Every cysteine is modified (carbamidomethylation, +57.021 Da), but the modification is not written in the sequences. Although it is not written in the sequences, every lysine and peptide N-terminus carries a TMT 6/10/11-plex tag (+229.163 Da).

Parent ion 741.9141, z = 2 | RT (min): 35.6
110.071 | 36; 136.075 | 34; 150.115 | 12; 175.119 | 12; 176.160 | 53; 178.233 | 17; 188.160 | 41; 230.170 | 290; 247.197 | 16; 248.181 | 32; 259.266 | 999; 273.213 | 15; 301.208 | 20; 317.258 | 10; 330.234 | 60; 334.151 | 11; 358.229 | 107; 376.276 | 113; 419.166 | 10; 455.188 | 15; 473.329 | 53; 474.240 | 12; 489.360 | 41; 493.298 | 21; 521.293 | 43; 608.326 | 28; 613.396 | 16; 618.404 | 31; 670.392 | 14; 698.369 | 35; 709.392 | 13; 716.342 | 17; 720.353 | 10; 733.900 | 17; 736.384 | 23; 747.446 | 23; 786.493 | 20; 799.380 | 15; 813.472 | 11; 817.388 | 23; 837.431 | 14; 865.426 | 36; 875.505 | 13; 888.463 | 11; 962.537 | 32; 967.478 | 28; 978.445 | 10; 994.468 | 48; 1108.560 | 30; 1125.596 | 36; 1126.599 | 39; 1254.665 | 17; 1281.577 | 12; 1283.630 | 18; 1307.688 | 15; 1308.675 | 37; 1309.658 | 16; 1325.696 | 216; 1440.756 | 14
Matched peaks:
- y1, 376.276
- y2, 489.360
- y3, 618.404
- y4, 747.446
- y5, 875.505
- y6, 962.537
- y7, 1125.596
- b1, 358.229
- b2, 521.293
- b3, 608.326
- b4, 736.384
- b5, 865.426
- b6, 994.468
- a1, 330.234
- a2, 493.298
- a5, 837.431
- imm Y, 136.075
- intact tag, 230.170
- y7 13C, 1126.599
Matches:
1. QYSQEELK, very high
PTMs: only the fixed ones
Mass error: +0.3 ppm
Intensity explained: 34%
From protein: DNA-directed RNA polymerase subunit delta (rpoE, P12464)
Residues: 5-12
Taxon: Bacillus subtilis
Neutral mass: 1481.814 Da
Residues whose order the peaks leave open: none

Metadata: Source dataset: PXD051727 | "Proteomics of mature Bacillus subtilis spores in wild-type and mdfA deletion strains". Species of origin: Bacillus subtilis PY79. Recorded for this sample: strain: PY79; material: mature spores; extract: high pH reversed-phase peptide fraction; fraction: 2. The proteins were cleaved with trypsin. Acquired on Orbitrap Fusion.